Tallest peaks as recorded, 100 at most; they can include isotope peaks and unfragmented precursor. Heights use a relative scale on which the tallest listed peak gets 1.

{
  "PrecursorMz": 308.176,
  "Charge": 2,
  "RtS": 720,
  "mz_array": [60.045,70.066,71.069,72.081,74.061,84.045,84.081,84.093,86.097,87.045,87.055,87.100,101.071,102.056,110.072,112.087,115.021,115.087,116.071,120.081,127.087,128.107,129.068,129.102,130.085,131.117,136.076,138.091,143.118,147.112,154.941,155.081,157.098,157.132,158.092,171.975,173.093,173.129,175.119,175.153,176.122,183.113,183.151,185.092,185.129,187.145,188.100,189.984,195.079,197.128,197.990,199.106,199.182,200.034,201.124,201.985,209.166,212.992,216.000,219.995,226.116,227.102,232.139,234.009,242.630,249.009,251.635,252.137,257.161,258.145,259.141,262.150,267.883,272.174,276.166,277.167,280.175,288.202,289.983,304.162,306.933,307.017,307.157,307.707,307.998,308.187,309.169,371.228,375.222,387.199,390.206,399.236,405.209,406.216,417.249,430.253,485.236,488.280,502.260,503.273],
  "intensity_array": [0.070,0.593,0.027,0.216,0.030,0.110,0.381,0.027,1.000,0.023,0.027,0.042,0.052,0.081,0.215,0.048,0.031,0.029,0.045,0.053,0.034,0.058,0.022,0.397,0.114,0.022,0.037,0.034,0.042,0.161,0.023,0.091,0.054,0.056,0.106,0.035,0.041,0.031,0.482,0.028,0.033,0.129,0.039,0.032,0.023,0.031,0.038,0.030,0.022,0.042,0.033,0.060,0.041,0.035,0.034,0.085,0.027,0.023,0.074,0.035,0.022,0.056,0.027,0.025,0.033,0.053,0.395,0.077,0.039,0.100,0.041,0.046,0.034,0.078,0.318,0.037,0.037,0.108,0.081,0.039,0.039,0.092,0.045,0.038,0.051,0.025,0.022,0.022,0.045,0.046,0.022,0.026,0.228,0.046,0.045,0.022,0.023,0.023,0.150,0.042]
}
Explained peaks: 147.112 y1; 502.260 y6; 251.635 y6++; 201.124 b2; 258.145 b3; 129.102 y1-H2O; 130.085 y1-NH3; 485.236 y6-NH3; 242.630 y6-H2O++; 183.113 b2-H2O; 173.129 a2; 60.045 Imm-S; 70.066 Imm-P; 84.081 Imm-K-NH3; 86.097 Imm-L/I; 71.069 Imm-P 13C; 87.100 Imm-L/I 13C; 252.137 y6++ 13C
Candidates, best first: {"LSGPGGK": "fair, 75%", "something else": "speculative, 25%"}

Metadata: The sample material stems from Mus musculus. Sample details: strain: C57BL/6J; material: retina; extract: global proteome (no glycan enrichment). Enzyme: trypsin. The spectra come from LTQ Orbitrap Velos, and fragmentation was by HCD.